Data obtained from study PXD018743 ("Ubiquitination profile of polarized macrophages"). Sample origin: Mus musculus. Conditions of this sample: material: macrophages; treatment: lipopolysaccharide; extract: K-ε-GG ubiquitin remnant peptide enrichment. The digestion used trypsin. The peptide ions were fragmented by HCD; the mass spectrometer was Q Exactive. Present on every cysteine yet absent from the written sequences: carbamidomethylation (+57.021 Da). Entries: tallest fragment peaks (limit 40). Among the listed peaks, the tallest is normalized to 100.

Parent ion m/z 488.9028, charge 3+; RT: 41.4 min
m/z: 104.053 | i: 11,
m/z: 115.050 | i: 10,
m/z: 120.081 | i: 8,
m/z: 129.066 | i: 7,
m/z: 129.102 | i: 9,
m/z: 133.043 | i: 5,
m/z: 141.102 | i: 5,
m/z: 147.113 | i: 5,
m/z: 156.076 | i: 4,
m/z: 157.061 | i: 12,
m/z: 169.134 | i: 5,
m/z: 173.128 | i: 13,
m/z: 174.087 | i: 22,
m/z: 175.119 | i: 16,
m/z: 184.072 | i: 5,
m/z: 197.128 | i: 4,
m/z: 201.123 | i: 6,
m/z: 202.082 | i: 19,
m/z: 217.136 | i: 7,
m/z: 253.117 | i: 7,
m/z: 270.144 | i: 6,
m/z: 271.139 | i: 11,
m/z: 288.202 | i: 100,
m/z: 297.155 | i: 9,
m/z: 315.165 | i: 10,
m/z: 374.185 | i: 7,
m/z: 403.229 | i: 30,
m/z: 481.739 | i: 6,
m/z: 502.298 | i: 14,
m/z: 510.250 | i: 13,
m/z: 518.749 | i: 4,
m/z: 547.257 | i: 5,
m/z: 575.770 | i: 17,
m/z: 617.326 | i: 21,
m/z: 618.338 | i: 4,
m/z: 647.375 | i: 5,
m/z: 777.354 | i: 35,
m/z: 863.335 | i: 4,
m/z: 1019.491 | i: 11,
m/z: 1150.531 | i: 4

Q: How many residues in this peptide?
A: It contains 11 residues.

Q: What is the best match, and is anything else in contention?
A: NSIMK(gg)CDVDIR [0.99]

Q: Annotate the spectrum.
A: immonium M at 104.053, immonium C(cam) at 133.043, int SI-CO at 173.128, a2 at 174.087, y1 at 175.119, b2-H2O at 184.072, int SI at 201.123, b2 at 202.082, y2 at 288.202, b3-H2O at 297.155, b3 at 315.165, int MK(gg) at 374.185, y3 at 403.229, y4 at 502.298, y7 2+ at 510.250, y8 2+ at 575.770, y5 at 617.326, y6 at 777.354, y7 at 1019.491, y8 at 1150.531

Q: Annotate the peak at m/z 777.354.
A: mz=777.354; ion=y6; description=the last 6 residues (CDVDIR), charge 1+